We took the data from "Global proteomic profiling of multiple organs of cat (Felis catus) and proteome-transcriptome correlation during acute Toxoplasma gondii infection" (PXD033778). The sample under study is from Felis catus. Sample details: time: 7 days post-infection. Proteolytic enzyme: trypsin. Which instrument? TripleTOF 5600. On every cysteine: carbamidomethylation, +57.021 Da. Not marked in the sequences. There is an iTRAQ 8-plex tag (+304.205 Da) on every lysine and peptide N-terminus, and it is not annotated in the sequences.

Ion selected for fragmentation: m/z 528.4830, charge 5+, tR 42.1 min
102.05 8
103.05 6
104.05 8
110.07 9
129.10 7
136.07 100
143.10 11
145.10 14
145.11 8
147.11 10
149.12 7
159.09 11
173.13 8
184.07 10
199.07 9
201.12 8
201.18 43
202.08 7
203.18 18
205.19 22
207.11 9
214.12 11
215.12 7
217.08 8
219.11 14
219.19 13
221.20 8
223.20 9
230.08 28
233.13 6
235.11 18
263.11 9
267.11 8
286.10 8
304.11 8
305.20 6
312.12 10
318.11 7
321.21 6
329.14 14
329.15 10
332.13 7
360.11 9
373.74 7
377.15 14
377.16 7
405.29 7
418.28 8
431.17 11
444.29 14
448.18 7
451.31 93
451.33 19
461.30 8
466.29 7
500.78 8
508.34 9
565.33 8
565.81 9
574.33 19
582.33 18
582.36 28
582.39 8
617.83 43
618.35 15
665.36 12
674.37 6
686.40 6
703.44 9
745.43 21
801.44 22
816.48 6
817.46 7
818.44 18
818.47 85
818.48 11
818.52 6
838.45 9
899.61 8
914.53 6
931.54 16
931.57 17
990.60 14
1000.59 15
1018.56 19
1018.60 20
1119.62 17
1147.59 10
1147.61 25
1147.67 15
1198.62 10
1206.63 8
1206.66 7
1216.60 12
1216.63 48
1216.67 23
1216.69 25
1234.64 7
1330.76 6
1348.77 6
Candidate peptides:
1) RLEDLSESIVNDFAYMK (0.99)
Modifications: only the fixed ones
Elemental formula: C103[13C]14H188N28[15N]2O36S
Calculated monoisotopic mass: 2637.3934 Da
Matched intensity: 48%
Bond coverage: 12 of 16
Protein: GOLD domain-containing protein (TMED10, A0ABI7YFN7)
Location: 153-169
Organism: Felis catus
Order not fixed by the main ion series: L2-E3, V10-D12, F13-A14
Assignments: 451.31: y1, 582.36: y2, 745.43: y3, 461.30: b1, 703.44: b3, 818.47: b4, 931.57: b5, 1018.60: b6, 1147.61: b7, 574.33: b7++, 1234.64: b8, 617.83: b8++, 674.37: b9++, 838.45: b12++, 565.33: y2-NH3, 801.44: b4-NH3, 914.53: b5-NH3, 500.78: b6-H2O++, 565.81: b7-NH3++, 1216.63: b8-H2O, 665.36: b9-H2O++, 1206.66: a8, 199.07: internal-SE-H2O, 202.08: internal-ND-CO, 214.12: internal-VN, 217.08: internal-SE, 219.11: internal-FA, 230.08: internal-ND, 377.15: internal-NDF, 448.18: internal-NDFA, 104.05: M immonium, 136.07: Y immonium